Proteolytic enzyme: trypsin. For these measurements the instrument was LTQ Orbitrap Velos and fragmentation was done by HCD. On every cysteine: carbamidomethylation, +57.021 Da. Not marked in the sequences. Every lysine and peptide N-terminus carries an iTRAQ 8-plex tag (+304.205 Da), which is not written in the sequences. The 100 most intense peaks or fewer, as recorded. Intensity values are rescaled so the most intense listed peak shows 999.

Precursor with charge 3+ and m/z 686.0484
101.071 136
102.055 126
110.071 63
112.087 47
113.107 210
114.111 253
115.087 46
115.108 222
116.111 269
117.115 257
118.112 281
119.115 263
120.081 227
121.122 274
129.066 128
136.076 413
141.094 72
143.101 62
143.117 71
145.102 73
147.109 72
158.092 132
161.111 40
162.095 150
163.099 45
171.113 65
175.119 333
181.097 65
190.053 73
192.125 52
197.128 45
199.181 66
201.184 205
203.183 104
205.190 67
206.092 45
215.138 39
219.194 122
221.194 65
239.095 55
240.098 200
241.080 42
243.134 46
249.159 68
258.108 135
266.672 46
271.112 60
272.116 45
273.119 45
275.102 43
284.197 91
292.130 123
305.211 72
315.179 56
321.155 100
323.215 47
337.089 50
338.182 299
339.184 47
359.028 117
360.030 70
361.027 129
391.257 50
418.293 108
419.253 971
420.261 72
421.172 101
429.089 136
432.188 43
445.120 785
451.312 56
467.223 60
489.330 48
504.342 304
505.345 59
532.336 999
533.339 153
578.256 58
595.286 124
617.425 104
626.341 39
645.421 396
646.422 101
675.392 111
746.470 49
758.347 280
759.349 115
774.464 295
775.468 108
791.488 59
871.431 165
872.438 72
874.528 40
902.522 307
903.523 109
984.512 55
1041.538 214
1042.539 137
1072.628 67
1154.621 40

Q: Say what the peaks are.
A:
175.119 → y1 +R
338.182 → y2 +Y
467.223 → y3 +E
595.286 → y4 +Q
758.347 → y5 +Y
871.431 → y6 +L
984.512 → y7 +L
1041.538 → y8 +G
1154.621 → y9 +I
419.253 → b1 +N
532.336 → b2 +L
645.421 → b3 +I
774.464 → b4 +E
902.522 → b5 +Q
1072.628 → b7 +IG
158.092 → y1-NH3
321.155 → y2-NH3
578.256 → y4-NH3
391.257 → a1
504.342 → a2
617.425 → a3
746.470 → a4
874.528 → a5
143.117 → internal-IG-CO
171.113 → internal-IG
215.138 → internal-IE-CO
240.098 → internal-EQ-H2O
243.134 → internal-IE
258.108 → internal-EQ
284.197 → internal-IGL
292.130 → internal-YQ
421.172 → internal-YQE
101.071 → Imm-Q
102.055 → Imm-E
112.087 → Imm-R-NH3
136.076 → Imm-Y
305.211 → intact tag
113.107 → tag reporter
114.111 → tag reporter
115.108 → tag reporter
116.111 → tag reporter
117.115 → tag reporter
118.112 → tag reporter
119.115 → tag reporter
121.122 → tag reporter
339.184 → y2 iso1
420.261 → b1 iso1
505.345 → a2 iso1
533.339 → b2 iso1
646.422 → b3 iso1
759.349 → y5 iso1
775.468 → b4 iso1
872.438 → y6 iso1
903.523 → b5 iso1
1042.539 → y8 iso1

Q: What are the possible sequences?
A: NLIEQIGLLYQEYR
Confidence: 99%
Alternatives: none found

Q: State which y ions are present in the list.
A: y1, y2, y3, y4, y5, y6, y7, y8 and y9.

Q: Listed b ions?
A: b1, b2, b3, b4, b5 and b7.

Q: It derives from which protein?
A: Ephexin-1 (Ngef, Q5BKC9, Rattus norvegicus), residues 163 to 176.